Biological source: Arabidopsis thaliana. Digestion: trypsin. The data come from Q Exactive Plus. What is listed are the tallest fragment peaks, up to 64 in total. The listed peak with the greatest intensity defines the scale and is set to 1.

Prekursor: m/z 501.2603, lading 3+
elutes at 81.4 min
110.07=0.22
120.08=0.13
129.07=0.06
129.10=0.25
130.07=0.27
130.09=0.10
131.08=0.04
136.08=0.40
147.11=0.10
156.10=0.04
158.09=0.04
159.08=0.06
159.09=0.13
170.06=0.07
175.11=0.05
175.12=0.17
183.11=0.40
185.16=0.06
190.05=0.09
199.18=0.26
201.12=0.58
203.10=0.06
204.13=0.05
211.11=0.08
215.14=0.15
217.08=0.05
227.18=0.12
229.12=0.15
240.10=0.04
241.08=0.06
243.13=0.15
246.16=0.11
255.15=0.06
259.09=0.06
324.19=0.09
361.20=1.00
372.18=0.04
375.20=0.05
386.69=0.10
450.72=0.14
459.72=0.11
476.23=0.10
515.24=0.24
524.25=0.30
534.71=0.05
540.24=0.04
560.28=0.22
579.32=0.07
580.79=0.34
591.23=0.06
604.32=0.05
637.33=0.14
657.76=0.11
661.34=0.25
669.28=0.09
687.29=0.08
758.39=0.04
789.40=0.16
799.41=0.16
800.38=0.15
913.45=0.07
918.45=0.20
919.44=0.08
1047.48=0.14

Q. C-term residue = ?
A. R (arginine).

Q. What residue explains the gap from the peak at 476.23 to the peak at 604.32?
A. Peak-to-peak difference 128.09; matches lysine (K), residue mass 128.09.

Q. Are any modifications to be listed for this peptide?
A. No, none.

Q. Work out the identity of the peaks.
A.
mz,ion
158.09,y1-NH3
159.09,W immonium
175.12,y1
199.18,int(LL-CO)
201.12,a2
211.11,b2-H2O
215.14,int(LE-CO)
227.18,int(LL)
229.12,b2
241.08,int(EE-H2O)
243.13,int(LE)
259.09,int(EE)
324.19,b3-H2O
361.20,y2
372.18,int(LEE)
386.69,y6-NH3²⁺
450.72,y7-H2O²⁺
459.72,y7²⁺
476.23,y3
515.24,y8-H2O²⁺
524.25,y8²⁺
580.79,y9²⁺
604.32,y4
637.33,y10²⁺
661.34,y5
789.40,y6
918.45,y7
1047.48,y8

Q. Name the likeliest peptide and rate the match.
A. EVLLEEQGKDWR (secure, 99%)

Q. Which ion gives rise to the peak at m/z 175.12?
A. The ion y1 accounts for m/z 175.12: the last residue (R), charge 1+.

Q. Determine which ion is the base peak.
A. mz=361.20; ion=y2; description=the last 2 residues (WR), charge 1+

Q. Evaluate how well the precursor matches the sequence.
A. Computed m/z 501.2597, giving +1.2 ppm error.

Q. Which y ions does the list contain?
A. y1, y2, y3, y4, y5, y6, y7, y8, y9 and y10.